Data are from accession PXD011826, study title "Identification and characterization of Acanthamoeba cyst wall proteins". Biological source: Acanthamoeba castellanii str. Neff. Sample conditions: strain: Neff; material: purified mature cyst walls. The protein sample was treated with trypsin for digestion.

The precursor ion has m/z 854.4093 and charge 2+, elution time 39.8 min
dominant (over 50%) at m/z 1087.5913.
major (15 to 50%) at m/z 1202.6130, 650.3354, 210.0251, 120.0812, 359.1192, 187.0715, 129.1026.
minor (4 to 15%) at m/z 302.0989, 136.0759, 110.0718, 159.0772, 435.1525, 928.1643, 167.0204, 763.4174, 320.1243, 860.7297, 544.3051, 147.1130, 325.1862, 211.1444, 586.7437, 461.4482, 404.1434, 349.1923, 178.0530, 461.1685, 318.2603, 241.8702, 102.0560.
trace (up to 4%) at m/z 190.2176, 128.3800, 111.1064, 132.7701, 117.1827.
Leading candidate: DADGFDPLNIGMLAMK
Conf.: secure
Formula: C74H118N18O24S2; Matched intensity: 72%; Cleavages seen: 9 of 15; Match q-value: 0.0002; Protein's organism: Acanthamoeba castellanii; Measured neutral mass: 1706.804 Da; Residues the ladder does not order: D1-A2, P7-N9, G11-L13, A14-M15
Fragment ions: y1 +K at 147.1130; y3 +AM at 349.1923; y6 +GML at 650.3354; y7 +I at 763.4174; y10 +PLN at 1087.5913; y10(2+) at 544.3051; y11 +D at 1202.6130; b2 +DA at 187.0715; b3 +D at 302.0989; b4 +G at 359.1192; y1-H2O at 129.1026; a2 at 159.0772; int. PL at 211.1444; int. DGF at 320.1243; int. PLN at 325.1862; int. DGFD at 435.1525; immonium F at 120.0812